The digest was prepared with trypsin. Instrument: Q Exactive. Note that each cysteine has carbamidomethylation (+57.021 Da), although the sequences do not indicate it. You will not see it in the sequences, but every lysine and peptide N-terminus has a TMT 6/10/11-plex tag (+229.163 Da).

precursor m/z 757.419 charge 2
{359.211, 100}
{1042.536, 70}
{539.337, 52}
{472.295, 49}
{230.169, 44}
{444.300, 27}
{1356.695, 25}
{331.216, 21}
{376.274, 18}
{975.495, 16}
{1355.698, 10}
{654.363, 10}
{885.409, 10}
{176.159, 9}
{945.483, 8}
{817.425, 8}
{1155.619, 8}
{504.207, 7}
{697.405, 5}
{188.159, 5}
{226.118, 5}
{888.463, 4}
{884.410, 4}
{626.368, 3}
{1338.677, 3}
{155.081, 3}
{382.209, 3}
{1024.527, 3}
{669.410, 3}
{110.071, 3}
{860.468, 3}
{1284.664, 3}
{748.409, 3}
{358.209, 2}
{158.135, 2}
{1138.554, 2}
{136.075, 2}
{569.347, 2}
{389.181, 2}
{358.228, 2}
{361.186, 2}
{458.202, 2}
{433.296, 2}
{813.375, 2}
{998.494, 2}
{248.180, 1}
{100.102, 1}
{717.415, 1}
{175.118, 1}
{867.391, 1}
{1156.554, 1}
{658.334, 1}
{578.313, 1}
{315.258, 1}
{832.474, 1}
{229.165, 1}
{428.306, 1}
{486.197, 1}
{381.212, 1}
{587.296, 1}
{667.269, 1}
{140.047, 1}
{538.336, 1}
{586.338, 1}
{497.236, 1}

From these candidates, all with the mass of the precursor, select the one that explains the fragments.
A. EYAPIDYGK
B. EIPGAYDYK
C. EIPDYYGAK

Choose B, EIPGAYDYK.

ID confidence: confident, 99%
Labelled peaks: 136.075 -> imm(Y) | 155.081 -> internal PG | 226.118 -> internal PGA | 230.169 -> whole tag | 331.216 -> a1+ | 359.211 -> b1+ | 376.274 -> y1+ | 389.181 -> internal PGAY | 444.300 -> a2+ | 472.295 -> b2+ | 504.207 -> internal PGAYD | 539.337 -> y2+ | 569.347 -> b3+ | 578.313 -> y8++ | 626.368 -> b4+ | 654.363 -> y3+ | 667.269 -> internal PGAYDY | 669.410 -> a5+ | 697.405 -> b5+ | 748.409 -> precursor-H2O++ | 817.425 -> y4+ | 832.474 -> a6+ | 860.468 -> b6+ | 888.463 -> y5+ | 945.483 -> y6+ | 975.495 -> b7+ | 1024.527 -> y7-H2O+ | 1042.536 -> y7+ | 1138.554 -> b8+ | 1155.619 -> y8+